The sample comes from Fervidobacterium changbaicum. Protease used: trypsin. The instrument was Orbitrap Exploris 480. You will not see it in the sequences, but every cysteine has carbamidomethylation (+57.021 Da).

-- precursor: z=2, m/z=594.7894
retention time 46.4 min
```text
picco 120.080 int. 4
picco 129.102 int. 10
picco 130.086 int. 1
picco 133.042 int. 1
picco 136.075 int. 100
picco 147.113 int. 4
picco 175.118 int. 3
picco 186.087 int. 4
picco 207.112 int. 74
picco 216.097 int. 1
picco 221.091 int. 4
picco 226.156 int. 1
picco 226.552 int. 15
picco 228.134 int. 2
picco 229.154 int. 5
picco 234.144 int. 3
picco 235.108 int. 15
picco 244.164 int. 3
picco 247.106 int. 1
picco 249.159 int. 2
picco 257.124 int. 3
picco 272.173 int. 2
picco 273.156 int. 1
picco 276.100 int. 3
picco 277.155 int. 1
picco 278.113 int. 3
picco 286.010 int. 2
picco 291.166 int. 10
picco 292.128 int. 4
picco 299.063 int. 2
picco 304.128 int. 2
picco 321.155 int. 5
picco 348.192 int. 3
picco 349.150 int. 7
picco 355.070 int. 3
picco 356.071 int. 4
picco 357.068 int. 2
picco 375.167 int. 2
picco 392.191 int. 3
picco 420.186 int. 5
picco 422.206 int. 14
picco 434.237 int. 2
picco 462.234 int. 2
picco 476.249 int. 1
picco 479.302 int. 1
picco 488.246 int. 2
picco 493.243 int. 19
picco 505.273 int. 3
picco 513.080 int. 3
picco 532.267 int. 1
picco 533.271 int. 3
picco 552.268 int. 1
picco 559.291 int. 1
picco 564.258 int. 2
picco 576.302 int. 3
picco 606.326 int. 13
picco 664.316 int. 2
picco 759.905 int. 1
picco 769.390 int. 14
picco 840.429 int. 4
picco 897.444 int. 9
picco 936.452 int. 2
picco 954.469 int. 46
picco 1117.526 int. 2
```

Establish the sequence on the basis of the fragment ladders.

With a charge of 2+, the precursor at m/z 594.7894 amounts to 1187.564 Da as a neutral molecule.

y-ion series, C-terminus onward, starting at 19.018 (water plus a proton):
y1 147.113: +128.095 = K
y2 234.144: +87.031 = S
y3 291.166: +57.022 = G
y4 422.206: +131.040 = M
y5 493.243: +71.037 = A
y6 606.326: +113.083 = L/I
y7 769.390: +163.064 = Y
y8 840.429: +71.039 = A
y9 897.444: +57.015 = G
y10 954.469: +57.025 = G
y11 1117.526: +163.057 = Y
How far from the last y ion to MH+? 71.05 = A

Reading from the N-terminal end, the b series starts at a proton (1.007):
b2 235.108: +234.101 = tentatively A + Y, or F + S, or H + P, order unknown
b3 292.128: +57.020 = G
b4 349.150: +57.022 = G
b5 420.186: +71.036 = A

This spectrum was matched to AYGGAYIAMGSK, which has a computed mass of 1187.564 Da. Caveat: nothing in these steps tells L from I.

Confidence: 99%
Ion assignments:
136.075,Imm-Y
207.112,a(2)
954.469,y(10)
493.243,y(5)
235.108,b(2)
769.390,y(7)
422.206,y(4)
606.326,y(6)
129.102,y(1)-H2O
291.166,y(3)
897.444,y(9)
349.150,b(4)
321.155,a(4)
420.186,b(5)
292.128,b(3)
186.087,int GGA
147.113,y(1)
840.429,y(8)
221.091,int YG
278.113,int YGG
234.144,y(2)
392.191,a(5)
348.192,int AYI
276.100,int MGS
936.452,y(10)-H2O
249.159,int YI-CO
1117.526,y(11)
277.155,int YI
130.086,y(1)-NH3
273.156,y(3)-H2O